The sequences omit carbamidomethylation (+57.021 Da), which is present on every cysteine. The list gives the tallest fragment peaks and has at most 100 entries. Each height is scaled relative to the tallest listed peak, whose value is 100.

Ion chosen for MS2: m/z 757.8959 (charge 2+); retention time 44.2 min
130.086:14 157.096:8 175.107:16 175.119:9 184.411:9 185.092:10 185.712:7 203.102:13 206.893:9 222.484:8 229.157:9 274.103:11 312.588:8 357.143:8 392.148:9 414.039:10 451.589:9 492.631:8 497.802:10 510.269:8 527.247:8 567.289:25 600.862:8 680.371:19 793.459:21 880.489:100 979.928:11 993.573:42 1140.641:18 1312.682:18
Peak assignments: 175.107 [a2], 175.119 [y1], 185.092 [b2-H2O], 203.102 [b2], 274.103 [int TGD], 357.143 [b4-H2O], 510.269 [y4], 567.289 [y5], 680.371 [y6], 793.459 [y7], 880.489 [y8], 993.573 [y9], 1140.641 [y10], 1312.682 [y12]
Match: TTGDFISLLGTAYR (confidence 0.99)
Mods: none | Elemental formula: C68H107N17O22 | Monoisotopic mass: 1513.7777 Da | Share of listed intensity explained: 69% | Bond coverage: 9 of 13 | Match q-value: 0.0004 | Source protein: Endonuclease/exonuclease/phosphatase (Fjoh_0074, A5FNW0) | Position in protein: 155-168 | Organism: Flavobacterium johnsoniae | Measured neutral mass: 1513.777 Da | Peptide ends: one end was not made by the enzyme | Stretches of unproven order: G3-D4, T11-Y13

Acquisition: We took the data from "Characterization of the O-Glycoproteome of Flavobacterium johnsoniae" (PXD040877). The sample comes from Flavobacterium johnsoniae UW101. Recorded for this sample: strain: UW101; extract: SDS-PAGE gel bands, trypsin digest. The digesting enzyme was trypsin. The spectra were recorded on Orbitrap Fusion Lumos.